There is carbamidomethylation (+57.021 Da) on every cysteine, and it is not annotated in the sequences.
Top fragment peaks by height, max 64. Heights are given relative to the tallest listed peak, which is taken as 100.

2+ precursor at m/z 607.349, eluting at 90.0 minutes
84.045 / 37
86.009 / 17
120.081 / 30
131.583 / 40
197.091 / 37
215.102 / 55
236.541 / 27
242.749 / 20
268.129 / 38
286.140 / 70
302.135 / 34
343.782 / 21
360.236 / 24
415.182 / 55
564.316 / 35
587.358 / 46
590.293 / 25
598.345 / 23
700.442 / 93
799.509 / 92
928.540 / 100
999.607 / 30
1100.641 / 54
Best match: [+42.0106]-ATAEVLNIGRK
Confidence: confident
Runners-up: n/a
Mods: acetylation on the N-terminus | Intensity explained: 79% | Backbone bonds with an ion: 7 of 10 | Source protein: Bifunctional phosphoribosylaminoimidazole carboxylase/phosphoribosylaminoimidazole succinocarboxamide synthetase (Paics, P51583) | Species: Rattus norvegicus | Stretches of unproven order: N7-I8, G9-K11
Explained peaks:
imm(E-18)	84.045
b2-18	197.091
b2	215.102
b3-18	268.129
b3	286.140
internal TAE	302.135
y3	360.236
b4	415.182
y5	587.358
precursor-18(2+)	598.345
y6	700.442
y7	799.509
y8	928.540
y9	999.607
y10	1100.641

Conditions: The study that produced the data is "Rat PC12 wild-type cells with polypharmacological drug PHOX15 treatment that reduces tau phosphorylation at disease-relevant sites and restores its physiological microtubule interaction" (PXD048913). Sample from Rattus norvegicus. The digesting enzyme was trypsin. MS instrument: Q Exactive.